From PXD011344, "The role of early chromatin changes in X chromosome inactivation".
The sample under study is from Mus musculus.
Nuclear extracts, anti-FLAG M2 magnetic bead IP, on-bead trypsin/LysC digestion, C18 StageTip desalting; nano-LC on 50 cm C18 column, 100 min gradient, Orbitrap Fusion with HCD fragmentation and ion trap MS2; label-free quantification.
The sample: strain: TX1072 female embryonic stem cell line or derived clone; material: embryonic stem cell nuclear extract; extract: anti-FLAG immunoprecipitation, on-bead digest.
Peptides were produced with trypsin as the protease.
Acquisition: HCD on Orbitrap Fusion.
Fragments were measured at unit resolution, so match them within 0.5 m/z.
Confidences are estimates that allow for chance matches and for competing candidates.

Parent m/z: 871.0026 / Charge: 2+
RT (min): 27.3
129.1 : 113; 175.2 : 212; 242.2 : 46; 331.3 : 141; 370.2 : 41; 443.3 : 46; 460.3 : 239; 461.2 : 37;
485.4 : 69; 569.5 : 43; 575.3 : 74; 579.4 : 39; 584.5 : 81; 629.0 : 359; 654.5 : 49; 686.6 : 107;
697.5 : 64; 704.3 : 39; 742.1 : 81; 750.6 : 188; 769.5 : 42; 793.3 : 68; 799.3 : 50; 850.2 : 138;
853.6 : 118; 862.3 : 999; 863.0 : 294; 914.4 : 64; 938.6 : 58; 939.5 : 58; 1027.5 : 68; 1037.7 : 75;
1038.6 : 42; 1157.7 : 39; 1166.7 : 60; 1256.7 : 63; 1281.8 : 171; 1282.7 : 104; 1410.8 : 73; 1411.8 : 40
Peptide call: KLKDVLLQVEDERR - near certain, 99%
Calculated monoisotopic mass: 1739.9894 Da; Matched intensity: 78%; Protein match: Myosin-9 (Myh9, Q8VDD5); Residues: 1843-1856; Protein's organism: Mus musculus; Observed mass: 1739.991 Da; Stretches of unproven order: K1-L2, L7-Q8
Fragment annotation:
mz,ion
175.2,y1+
242.2,b2+
331.3,y2+
370.2,b3+
443.3,y3-NH3+
460.3,y3+
461.2,y3+ 13C
485.4,b4+
575.3,y4+
579.4,y9++
584.5,b5+
629.0,y10++
686.6,y11++
697.5,b6+
704.3,y5+
750.6,y12++
862.3,precursor-H2O++
914.4,y7-NH3+
938.6,b8+
1027.5,y8-NH3+
1037.7,b9+
1038.6,b9+ 13C
1157.7,y9+
1166.7,b10+
1256.7,y10+
1281.8,b11+
1282.7,b11+ 13C
1410.8,b12+
1411.8,b12+ 13C